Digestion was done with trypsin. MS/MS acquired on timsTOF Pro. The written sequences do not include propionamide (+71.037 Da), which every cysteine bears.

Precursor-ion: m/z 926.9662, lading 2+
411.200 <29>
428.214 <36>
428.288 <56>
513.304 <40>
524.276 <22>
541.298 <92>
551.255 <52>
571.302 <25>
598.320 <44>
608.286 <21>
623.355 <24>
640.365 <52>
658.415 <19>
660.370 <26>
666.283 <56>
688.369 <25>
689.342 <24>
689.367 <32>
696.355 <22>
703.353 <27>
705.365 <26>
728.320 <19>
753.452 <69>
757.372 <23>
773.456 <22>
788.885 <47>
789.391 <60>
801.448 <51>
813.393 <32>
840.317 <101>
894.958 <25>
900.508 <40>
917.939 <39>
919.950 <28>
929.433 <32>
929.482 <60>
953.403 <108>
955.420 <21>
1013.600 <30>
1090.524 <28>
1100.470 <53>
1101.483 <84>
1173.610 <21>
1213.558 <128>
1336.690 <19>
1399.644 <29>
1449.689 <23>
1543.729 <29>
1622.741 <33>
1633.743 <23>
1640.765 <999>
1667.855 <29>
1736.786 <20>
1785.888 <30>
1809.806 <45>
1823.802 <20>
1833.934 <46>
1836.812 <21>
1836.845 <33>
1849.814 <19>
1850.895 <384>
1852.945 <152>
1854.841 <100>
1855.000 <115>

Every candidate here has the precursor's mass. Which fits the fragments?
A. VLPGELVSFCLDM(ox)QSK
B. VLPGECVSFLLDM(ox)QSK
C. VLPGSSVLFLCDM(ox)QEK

C fits best. How many b and y ions does each candidate match? 2 for A, 2 for B and 15 for C.

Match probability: 99%
Peak identities: 428.214 is PGSSV internal, 513.304 is a_6+, 541.298 is b_6+, 551.255 is y_4+, 640.365 is b_7+, 666.283 is y_5+, 753.452 is b_8+, 840.317 is y_6+, 894.958 is precursor-CH4SO++, 900.508 is b_9+, 953.403 is y_7+, 1013.600 is b_10+, 1100.470 is y_8+, 1213.558 is y_9+, 1399.644 is y_11+, 1449.689 is b_13+, 1543.729 is y_13+, 1622.741 is y_14-H2O+, 1640.765 is y_14+